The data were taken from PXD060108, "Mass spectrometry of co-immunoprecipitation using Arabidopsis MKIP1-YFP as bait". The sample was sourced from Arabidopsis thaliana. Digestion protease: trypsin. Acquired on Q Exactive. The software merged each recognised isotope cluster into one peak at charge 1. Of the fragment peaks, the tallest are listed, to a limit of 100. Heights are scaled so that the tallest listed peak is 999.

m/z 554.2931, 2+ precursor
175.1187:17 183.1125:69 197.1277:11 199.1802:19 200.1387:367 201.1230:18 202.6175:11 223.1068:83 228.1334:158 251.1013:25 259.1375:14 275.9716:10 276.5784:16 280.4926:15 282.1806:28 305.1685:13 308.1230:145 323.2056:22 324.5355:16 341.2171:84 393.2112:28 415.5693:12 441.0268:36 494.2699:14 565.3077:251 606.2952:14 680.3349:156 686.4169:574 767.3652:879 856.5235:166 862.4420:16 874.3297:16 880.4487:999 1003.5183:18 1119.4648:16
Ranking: {"NLLSDAAFTR": "99%"}
Molecular formula: C48H78N14O16
Calculated monoisotopic mass: 1106.5720 Da
Intensity explained: 71%
Backbone bonds with an ion: 6 of 9
Explained peaks: 175.12 is y1 | 183.11 is internal LS-H2O | 200.14 is a2 | 201.12 is internal LS | 228.13 is b2 | 259.14 is y2-NH3 | 323.21 is b3-H2O | 341.22 is b3 | 494.27 is y4 | 565.31 is y5 | 680.33 is y6 | 767.37 is y7 | 862.44 is y8-H2O | 880.45 is y8